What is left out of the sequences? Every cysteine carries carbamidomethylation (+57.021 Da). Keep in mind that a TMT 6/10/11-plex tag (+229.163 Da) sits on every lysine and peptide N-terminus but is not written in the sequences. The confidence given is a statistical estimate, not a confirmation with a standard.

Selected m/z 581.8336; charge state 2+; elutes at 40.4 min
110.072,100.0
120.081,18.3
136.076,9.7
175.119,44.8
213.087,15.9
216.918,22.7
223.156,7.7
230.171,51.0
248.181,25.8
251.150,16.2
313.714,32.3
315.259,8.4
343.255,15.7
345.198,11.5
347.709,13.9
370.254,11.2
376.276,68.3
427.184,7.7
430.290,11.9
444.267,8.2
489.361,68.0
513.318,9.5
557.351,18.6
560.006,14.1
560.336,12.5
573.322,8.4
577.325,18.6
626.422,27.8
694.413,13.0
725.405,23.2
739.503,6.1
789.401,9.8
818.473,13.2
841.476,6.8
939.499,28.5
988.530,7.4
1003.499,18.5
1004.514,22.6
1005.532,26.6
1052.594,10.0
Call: DVIHFFR - confident, 99%
Bond coverage: 6 of 6; Taxon: Rattus norvegicus; Neutral mass: 1161.653 Da; Residues the ladder does not order: none
Fragment ions: {"imm(H)": 110.072, "imm(F)": 120.081, "y1": 175.119, "intact tag": 230.171, "b1": 345.198, "b4(2+)": 347.709, "b2": 444.267, "b3": 557.351, "parent-17(2+)": 573.322, "b4": 694.413, "y6": 818.473, "b5": 841.476}
Probably co-isolated: ISM[Oxidation]PDVDLHIK/3 at m/z 581.34, with y1 376.276, b2 430.290, y2 489.361, b3 577.325, y3 626.422, y4 739.503, b5 789.401, b7 1003.499

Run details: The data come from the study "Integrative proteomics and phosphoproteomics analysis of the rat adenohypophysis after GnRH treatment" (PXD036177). Species sampled: Rattus norvegicus. Experimental condition: material: adenohypophysis; multiplexed conditions: negative control and GnRH (gonadorelin) treated. The digest was prepared with trypsin. Spectra from Q Exactive HF, fragmentation method HCD.